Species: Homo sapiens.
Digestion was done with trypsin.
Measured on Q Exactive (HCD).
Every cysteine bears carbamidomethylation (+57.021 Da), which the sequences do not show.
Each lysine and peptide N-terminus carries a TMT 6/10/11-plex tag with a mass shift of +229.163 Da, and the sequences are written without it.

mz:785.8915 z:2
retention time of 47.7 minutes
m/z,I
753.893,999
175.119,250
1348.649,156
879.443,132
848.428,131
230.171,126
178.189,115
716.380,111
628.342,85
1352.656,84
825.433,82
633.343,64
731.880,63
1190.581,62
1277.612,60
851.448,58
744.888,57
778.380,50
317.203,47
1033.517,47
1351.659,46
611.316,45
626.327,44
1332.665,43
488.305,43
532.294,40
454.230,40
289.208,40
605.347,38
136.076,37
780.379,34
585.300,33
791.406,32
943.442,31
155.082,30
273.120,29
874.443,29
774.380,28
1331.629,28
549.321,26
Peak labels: 753.893 p-CH4SO++; 175.119 y(1)+; 879.443 b(7)-CH4SO+; 230.171 cleaved tag; 716.380 b(6)-CH4SO+; 628.342 y(6)+; 633.343 b(5)+; 1190.581 y(12)-CH4SO+; 317.203 b(1)+; 1033.517 b(9)-CH4SO+; 611.316 y(6)-NH3+; 1332.665 b(12)-CH4SO+; 532.294 b(4)+; 454.230 PGIAD internal; 289.208 a(1)+; 605.347 a(5)+; 136.076 immonium Y; 780.379 b(6)+; 791.406 y(7)+; 943.442 b(7)+; 273.120 y(2)-NH3+; 874.443 y(8)-CH4SO+; 774.380 y(7)-NH3+
Proposed peptide: SGGTTM(ox)YPGIADR (very high)
Modifications: oxidation on M6 | Formula: C63[13C]4H108N17[15N]O23S | Monoisotopic mass: 1569.7660 Da | Backbone bonds with an ion: 6 of 12 | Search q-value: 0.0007 | Neutral mass: 1569.768 Da | Termini: one end was not made by the enzyme | Residues whose order the peaks leave open: G2-T4, P8-D12